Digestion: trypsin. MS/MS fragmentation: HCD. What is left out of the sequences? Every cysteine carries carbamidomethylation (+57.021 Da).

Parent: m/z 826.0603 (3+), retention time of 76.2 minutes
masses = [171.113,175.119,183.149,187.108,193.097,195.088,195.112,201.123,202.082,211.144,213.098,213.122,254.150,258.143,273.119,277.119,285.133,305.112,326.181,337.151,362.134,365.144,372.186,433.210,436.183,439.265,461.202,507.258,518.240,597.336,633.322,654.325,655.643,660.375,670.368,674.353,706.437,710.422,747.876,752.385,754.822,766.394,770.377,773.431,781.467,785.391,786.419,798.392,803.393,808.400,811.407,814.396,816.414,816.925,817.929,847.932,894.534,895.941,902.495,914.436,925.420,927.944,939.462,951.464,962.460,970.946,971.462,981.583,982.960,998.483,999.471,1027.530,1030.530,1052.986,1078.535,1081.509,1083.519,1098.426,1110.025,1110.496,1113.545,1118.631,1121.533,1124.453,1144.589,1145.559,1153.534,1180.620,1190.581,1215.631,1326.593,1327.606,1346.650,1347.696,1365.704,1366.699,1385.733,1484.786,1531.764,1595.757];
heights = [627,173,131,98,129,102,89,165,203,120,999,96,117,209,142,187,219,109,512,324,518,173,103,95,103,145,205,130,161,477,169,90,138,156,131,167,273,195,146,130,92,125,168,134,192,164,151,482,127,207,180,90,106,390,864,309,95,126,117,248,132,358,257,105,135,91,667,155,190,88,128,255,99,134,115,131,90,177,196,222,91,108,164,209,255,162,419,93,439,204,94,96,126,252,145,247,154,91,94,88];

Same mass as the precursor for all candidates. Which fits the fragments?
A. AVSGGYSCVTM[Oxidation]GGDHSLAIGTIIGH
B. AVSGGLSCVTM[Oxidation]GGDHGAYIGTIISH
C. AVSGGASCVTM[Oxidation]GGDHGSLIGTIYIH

Final answer: A, AVSGGYSCVTM[Oxidation]GGDHSLAIGTIIGH.

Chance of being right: 99%
What each peak is: b2+ = 171.113; y2-H2O+ = 195.088; int SGG = 202.082; y2+ = 213.098; b3+ = 258.143; y3+ = 326.181; int SGGY = 365.144; b5+ = 372.186; y4+ = 439.265; y6+ = 597.336; y14++ = 674.353; y7+ = 710.422; y15++ = 747.876; y16-CH4SO++ = 766.394; y8+ = 781.467; y16++ = 798.392; y17++ = 847.932; y9+ = 894.534; y18-CH4SO++ = 895.941; y18++ = 927.944; y19-CH4SO++ = 939.462; y19-H2O++ = 962.460; y19++ = 971.462; y10+ = 981.583; y20++ = 1052.986; y21++ = 1081.509; y22++ = 1110.025; y11+ = 1118.631; y23-CH4SO++ = 1121.533; y23++ = 1153.534; y12-H2O+ = 1215.631; y14+ = 1347.696; y16+ = 1595.757